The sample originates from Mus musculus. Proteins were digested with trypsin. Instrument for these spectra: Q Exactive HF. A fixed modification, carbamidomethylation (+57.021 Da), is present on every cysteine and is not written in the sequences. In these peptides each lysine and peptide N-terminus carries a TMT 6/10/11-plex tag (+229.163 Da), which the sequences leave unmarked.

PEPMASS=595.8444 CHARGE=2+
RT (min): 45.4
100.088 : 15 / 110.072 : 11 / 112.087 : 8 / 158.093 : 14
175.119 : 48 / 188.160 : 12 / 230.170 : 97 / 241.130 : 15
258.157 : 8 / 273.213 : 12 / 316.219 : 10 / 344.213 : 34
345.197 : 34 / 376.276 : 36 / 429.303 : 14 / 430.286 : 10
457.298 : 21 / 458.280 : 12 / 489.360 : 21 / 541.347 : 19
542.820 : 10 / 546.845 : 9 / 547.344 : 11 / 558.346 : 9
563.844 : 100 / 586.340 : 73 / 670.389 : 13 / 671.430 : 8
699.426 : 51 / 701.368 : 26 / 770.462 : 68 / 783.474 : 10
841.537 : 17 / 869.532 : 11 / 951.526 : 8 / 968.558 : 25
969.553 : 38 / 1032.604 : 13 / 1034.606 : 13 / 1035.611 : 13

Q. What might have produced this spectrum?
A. NIELAVM[Oxidation]R (confidence 0.99)

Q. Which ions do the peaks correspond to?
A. 112.087 -> R-17 immonium | 158.093 -> y1-17 | 175.119 -> y1 | 230.170 -> intact tag | 258.157 -> y2-64 | 316.219 -> a1 | 344.213 -> b1 | 429.303 -> a2 | 457.298 -> b2 | 541.347 -> y5-64 | 558.346 -> a3 | 563.844 -> p-64^2+ | 586.340 -> b3 | 670.389 -> y6-64 | 671.430 -> a4 | 699.426 -> b4 | 770.462 -> b5 | 783.474 -> y7-64 | 841.537 -> a6 | 869.532 -> b6

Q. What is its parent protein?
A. Proteasome subunit alpha type-7 (Psma7, Q9Z2U0), residues 205 to 212.

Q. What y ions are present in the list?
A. y1.

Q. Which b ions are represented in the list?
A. b1, b2, b3, b4, b5 and b6.

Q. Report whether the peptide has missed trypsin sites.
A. The peptide contains none.